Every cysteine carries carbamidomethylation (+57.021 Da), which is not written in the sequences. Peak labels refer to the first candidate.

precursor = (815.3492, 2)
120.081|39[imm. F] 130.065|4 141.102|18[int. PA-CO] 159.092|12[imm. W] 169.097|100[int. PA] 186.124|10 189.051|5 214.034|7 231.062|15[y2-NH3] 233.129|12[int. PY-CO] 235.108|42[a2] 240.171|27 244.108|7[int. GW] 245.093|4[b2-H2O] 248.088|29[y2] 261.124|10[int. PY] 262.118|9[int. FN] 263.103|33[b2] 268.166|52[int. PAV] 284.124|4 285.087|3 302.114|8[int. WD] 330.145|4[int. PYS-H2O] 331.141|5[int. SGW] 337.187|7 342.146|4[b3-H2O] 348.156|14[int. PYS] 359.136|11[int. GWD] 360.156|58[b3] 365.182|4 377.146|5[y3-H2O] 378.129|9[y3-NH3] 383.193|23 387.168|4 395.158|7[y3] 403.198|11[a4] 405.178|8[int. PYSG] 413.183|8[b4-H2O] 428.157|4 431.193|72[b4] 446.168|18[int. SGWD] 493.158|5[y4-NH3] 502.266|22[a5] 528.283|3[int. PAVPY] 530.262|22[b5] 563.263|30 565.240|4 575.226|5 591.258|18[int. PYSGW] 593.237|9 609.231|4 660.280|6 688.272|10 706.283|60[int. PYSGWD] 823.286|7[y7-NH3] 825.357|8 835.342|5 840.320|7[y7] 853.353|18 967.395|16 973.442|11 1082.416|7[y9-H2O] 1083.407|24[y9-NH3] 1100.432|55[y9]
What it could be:
  DFPAVPYSGWDFND (very strong, 99%)
Measured neutral mass: 1628.684 Da | Order taken from the database: D1-F2, P6-Y7, S8-D11, N13-D14

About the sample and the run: Sample organism: Homo sapiens. Sample details: material: stimulated saliva; extract: LysC and trypsin digest; method: nano-LC C18 reversed phase, Q Exactive HF, top12 DDA HCD. Spectra were acquired by HCD fragmentation.